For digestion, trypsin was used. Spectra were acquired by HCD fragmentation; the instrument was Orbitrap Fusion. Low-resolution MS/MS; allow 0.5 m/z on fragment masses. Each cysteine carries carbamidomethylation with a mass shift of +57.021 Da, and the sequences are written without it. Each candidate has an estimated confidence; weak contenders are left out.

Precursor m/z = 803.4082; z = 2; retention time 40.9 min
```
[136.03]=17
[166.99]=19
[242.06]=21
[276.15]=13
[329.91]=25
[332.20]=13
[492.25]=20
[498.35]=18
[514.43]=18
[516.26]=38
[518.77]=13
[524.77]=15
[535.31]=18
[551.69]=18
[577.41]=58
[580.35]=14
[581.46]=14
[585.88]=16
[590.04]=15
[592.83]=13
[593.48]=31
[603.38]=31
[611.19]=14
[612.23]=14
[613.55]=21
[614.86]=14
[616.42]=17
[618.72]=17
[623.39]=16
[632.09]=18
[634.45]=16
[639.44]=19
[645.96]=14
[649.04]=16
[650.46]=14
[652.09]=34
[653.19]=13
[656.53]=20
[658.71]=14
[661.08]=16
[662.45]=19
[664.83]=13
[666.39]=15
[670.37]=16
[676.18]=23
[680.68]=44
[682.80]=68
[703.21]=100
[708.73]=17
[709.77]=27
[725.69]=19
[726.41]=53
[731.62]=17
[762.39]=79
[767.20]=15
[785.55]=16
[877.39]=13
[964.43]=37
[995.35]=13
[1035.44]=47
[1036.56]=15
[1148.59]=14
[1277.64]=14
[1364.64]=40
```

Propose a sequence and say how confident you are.
LQSELASGGTGISETR
Conf.: 0.99
Other possibilities: none close

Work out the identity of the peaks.
276.15 y2 +TR, 492.25 y4 +SE, 662.45 y6 +GI, 877.39 y9 +GGT, 964.43 y10 +S, 1035.44 y11 +A, 1148.59 y12 +L, 1277.64 y13 +E, 639.44 y13 2+, 1364.64 y14 +S, 682.80 y14 2+, 242.06 b2 +LQ, 1036.56 y11 13C